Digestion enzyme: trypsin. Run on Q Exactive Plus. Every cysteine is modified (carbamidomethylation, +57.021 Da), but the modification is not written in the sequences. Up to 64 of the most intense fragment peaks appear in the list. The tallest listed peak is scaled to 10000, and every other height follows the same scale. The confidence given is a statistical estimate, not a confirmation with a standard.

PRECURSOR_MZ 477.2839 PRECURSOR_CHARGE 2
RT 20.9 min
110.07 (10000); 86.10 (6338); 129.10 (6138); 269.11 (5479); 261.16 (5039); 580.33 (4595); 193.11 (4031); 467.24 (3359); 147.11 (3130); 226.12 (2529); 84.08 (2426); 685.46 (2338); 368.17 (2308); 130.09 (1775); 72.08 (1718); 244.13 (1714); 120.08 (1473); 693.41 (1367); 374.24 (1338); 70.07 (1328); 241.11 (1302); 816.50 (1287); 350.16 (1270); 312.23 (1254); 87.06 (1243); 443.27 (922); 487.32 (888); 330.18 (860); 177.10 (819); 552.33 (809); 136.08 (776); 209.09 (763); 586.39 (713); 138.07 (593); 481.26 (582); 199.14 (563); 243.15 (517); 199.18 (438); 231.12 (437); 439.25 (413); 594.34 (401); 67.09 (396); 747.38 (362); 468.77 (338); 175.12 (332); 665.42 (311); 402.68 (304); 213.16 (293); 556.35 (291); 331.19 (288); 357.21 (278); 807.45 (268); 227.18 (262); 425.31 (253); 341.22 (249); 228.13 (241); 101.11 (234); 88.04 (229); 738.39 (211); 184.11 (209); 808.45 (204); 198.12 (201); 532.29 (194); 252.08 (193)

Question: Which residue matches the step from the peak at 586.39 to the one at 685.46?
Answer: The match is valine (V): gap 99.07, residue mass 99.07.

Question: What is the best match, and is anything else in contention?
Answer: HMVVLINK
Assignment confidence: near certain, 99%
Other candidates: nothing close

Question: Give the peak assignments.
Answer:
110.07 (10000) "Imm-H"; 86.10 (6338) "Imm-L/I"; 129.10 (6138) "y1-H2O"; 269.11 (5479) "b2"; 261.16 (5039) "y2"; 580.33 (4595) "b5"; 193.11 (4031) "n/a"; 467.24 (3359) "b4"; 147.11 (3130) "y1"; 226.12 (2529) "n/a"; 84.08 (2426) "Imm-K-NH3"; 685.46 (2338) "y6"; 368.17 (2308) "b3"; 130.09 (1775) "y1-NH3"; 72.08 (1718) "Imm-V"; 244.13 (1714) "y2-NH3"; 120.08 (1473) "n/a"; 693.41 (1367) "b6"; 374.24 (1338) "y3"; 70.07 (1328) "n/a"; 241.11 (1302) "a2"; 816.50 (1287) "y7"; 350.16 (1270) "b3-H2O"; 312.23 (1254) "int(VVL)"; 87.06 (1243) "Imm-N"; 443.27 (922) "int(MVVL)"; 487.32 (888) "y4"; 330.18 (860) "int(MVV)"; 177.10 (819) "n/a"; 552.33 (809) "a5"; 136.08 (776) "n/a"; 209.09 (763) "n/a"; 586.39 (713) "y5"; 138.07 (593) "n/a"; 481.26 (582) "n/a"; 199.14 (563) "int(VV)"; 243.15 (517) "y2-H2O"; 199.18 (438) "int(LI-CO)"; 231.12 (437) "int(MV)"; 439.25 (413) "a4"; 594.34 (401) "n/a"; 67.09 (396) "n/a"; 747.38 (362) "n/a"; 468.77 (338) "p-NH3++"; 175.12 (332) "n/a"; 665.42 (311) "a6"; 402.68 (304) "n/a"; 213.16 (293) "int(VL)"; 556.35 (291) "n/a"; 331.19 (288) "n/a"; 357.21 (278) "y3-NH3"; 807.45 (268) "b7"; 227.18 (262) "int(LI)"; 425.31 (253) "int(VVLI)"; 341.22 (249) "int(LIN)"; 228.13 (241) "int(IN)"; 101.11 (234) "Imm-K"; 88.04 (229) "n/a"; 738.39 (211) "n/a"; 184.11 (209) "n/a"; 808.45 (204) "n/a"; 198.12 (201) "n/a"; 532.29 (194) "n/a"; 252.08 (193) "n/a"

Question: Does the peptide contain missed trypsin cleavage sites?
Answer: None were missed.